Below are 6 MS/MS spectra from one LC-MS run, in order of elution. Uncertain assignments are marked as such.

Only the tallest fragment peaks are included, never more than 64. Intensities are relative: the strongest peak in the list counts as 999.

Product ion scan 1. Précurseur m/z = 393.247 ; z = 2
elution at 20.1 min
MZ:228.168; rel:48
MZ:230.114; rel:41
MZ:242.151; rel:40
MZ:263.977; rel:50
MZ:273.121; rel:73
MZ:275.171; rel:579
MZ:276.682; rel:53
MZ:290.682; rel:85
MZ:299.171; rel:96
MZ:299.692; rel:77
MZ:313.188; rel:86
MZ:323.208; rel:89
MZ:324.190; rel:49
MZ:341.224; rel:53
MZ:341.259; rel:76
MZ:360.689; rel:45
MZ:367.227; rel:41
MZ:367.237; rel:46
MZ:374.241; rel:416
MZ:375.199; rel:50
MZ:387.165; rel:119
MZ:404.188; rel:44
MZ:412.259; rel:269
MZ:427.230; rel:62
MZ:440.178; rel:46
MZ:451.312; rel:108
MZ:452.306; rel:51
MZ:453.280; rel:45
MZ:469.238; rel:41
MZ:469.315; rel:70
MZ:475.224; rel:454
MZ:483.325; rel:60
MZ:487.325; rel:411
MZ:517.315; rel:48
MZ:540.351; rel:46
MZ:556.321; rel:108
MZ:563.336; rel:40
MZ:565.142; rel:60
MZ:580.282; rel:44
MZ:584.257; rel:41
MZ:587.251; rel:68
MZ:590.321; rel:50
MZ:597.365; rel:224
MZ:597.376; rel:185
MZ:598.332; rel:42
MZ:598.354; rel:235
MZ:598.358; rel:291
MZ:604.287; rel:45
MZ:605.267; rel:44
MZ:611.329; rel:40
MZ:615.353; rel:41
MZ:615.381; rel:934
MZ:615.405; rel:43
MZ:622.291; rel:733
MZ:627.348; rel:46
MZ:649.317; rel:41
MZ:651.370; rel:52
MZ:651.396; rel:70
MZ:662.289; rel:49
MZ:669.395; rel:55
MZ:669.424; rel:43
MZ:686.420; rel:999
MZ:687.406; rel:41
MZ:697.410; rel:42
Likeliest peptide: VAQIVKQ (strong, 90%)
Peak labels: 242.151 int QI, 275.171 y(2)+, 299.171 b(3)+, 313.188 int AQI, 374.241 y(3)+, 412.259 b(4)+, 469.315 y(4)-H2O+, 487.325 y(4)+, 598.354 y(5)-NH3+, 615.381 y(5)+, 669.395 y(6)-NH3+, 686.420 y(6)+

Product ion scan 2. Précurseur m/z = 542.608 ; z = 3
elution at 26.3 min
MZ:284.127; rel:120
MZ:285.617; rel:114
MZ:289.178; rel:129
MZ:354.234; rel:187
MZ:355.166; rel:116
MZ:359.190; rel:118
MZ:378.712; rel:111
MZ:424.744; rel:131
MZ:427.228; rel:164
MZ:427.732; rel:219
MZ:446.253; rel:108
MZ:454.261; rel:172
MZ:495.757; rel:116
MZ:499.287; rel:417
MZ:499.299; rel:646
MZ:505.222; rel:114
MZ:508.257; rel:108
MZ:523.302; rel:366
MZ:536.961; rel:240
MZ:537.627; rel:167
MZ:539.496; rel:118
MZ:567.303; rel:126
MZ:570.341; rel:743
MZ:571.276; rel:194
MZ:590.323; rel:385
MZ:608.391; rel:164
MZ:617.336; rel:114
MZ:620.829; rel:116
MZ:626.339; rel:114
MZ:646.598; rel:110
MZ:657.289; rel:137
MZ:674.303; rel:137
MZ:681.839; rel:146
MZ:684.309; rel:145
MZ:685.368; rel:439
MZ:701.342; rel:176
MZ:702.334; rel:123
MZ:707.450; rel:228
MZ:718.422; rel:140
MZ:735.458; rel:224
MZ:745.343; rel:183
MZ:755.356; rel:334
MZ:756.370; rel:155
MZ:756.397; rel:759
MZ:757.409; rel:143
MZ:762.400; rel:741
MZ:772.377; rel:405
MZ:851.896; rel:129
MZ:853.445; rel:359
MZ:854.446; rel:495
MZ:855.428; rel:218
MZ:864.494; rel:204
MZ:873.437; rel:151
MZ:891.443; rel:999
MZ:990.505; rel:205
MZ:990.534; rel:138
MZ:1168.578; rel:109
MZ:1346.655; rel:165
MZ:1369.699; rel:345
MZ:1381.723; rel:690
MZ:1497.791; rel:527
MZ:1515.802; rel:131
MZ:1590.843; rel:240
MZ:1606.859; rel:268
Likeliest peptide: unknown
Some peaks fit a peptide that may have been co-isolated: TEKVENAPADAPNIR, 3+, precursor 542.28. Ions: 359.190 b(3)+, 499.299 y(4)+, 685.368 y(6)+, 701.342 b(6)+, 756.397 y(7)+

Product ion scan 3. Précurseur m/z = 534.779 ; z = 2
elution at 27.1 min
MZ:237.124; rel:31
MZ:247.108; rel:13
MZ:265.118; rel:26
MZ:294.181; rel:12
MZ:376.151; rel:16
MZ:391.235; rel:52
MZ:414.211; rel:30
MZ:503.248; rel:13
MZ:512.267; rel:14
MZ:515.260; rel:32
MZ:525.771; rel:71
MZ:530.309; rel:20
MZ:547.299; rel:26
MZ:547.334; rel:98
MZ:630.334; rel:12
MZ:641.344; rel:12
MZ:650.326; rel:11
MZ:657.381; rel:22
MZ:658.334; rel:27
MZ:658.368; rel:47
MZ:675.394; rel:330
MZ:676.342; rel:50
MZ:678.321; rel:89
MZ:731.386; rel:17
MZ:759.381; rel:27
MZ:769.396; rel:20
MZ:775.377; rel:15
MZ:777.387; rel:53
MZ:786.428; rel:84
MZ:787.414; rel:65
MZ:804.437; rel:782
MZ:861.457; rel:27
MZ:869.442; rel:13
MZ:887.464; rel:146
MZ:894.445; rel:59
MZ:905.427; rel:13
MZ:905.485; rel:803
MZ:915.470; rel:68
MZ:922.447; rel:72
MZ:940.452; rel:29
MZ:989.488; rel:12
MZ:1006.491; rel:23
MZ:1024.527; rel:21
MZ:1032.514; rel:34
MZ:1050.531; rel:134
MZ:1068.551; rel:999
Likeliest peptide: unidentified

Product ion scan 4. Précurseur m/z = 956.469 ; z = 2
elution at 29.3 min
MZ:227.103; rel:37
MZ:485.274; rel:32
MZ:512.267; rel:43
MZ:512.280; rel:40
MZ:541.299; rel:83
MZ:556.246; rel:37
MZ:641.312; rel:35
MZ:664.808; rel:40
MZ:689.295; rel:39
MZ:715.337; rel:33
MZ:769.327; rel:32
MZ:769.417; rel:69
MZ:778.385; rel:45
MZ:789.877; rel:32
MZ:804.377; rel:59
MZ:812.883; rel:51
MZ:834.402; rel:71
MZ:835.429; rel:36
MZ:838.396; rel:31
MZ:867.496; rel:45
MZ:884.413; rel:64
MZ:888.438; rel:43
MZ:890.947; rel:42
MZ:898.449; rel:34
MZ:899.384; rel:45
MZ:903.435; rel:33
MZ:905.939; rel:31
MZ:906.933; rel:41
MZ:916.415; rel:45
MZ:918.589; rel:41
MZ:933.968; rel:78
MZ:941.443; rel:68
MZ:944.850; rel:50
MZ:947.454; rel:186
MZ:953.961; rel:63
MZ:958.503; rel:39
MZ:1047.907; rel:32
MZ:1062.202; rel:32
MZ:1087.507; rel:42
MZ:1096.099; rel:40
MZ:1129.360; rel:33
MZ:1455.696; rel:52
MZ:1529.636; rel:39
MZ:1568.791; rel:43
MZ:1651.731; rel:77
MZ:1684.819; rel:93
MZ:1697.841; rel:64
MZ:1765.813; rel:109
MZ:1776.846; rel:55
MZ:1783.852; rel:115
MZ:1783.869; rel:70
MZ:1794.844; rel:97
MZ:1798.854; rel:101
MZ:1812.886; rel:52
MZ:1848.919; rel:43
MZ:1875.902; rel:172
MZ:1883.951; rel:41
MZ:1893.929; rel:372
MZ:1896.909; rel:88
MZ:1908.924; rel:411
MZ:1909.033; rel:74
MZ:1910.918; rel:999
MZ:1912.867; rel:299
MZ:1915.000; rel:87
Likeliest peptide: none found

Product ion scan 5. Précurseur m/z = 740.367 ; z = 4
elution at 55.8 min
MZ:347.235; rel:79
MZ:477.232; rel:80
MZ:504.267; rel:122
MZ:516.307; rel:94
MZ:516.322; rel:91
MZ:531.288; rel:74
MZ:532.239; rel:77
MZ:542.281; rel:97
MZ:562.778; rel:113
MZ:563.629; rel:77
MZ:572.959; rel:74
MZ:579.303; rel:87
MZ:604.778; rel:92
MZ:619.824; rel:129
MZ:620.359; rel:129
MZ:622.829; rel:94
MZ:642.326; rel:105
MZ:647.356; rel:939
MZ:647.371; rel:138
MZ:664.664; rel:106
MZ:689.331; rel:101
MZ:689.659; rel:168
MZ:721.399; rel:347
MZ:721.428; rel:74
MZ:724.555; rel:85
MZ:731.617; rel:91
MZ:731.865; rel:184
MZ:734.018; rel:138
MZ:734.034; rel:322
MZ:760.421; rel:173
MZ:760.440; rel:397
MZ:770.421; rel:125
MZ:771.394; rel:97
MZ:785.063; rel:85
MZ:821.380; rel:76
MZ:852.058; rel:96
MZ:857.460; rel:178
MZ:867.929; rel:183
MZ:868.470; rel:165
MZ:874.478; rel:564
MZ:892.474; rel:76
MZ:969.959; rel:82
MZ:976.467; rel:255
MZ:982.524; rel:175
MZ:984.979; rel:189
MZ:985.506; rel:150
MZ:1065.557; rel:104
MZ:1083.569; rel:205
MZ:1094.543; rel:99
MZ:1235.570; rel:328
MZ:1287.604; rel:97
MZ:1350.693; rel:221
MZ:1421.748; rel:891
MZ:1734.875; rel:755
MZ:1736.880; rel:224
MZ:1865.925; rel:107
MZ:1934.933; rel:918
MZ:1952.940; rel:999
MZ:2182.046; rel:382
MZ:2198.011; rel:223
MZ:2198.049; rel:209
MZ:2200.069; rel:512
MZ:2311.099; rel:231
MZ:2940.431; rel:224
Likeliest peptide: unknown
Some peaks fit a peptide that may have been co-isolated: ITDREGVTHDIIAPTDMSMNLMEVIR, 4+, precursor 740.12. Ions: 647.356 y(5)+, 760.440 y(6)+, 771.394 b(7)+, 874.478 y(7)+, 1350.693 b(12)+, 1734.875 b(16)+, 1952.940 b(18)+, 2198.011 b(20)+, 2311.099 b(21)+

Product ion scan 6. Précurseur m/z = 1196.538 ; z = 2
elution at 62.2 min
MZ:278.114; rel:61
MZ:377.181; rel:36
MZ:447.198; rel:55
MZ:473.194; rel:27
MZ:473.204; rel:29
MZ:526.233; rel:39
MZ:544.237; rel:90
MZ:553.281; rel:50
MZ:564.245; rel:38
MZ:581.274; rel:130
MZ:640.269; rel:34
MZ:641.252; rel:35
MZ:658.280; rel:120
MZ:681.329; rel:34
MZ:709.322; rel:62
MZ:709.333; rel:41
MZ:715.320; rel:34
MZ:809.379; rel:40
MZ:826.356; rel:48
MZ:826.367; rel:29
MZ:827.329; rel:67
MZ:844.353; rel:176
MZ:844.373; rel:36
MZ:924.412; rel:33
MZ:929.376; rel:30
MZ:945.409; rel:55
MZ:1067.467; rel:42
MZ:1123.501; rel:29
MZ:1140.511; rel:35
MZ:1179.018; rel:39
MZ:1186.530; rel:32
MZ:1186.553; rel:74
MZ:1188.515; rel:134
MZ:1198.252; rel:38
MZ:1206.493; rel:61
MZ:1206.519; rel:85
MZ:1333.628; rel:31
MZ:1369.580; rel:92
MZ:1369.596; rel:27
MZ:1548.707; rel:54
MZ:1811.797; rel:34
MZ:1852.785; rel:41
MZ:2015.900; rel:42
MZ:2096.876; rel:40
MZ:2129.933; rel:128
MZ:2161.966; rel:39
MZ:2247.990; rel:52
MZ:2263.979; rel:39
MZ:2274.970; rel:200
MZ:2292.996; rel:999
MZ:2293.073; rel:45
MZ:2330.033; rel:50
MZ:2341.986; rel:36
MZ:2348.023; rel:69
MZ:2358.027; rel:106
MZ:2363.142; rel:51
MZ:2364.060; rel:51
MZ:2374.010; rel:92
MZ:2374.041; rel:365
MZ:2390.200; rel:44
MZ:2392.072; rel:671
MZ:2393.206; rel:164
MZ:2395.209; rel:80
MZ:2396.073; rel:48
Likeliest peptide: none found

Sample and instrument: The sample analysed here came from Chryseobacterium nematophagum. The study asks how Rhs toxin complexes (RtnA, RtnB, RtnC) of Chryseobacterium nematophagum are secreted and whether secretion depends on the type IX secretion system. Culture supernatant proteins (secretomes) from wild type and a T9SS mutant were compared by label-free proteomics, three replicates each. Sample conditions: material: culture supernatant (secreted proteins); genotype: wild type; time: overnight culture; extract: TCA precipitation. Digestion enzyme: trypsin. Spectra from timsTOF HT.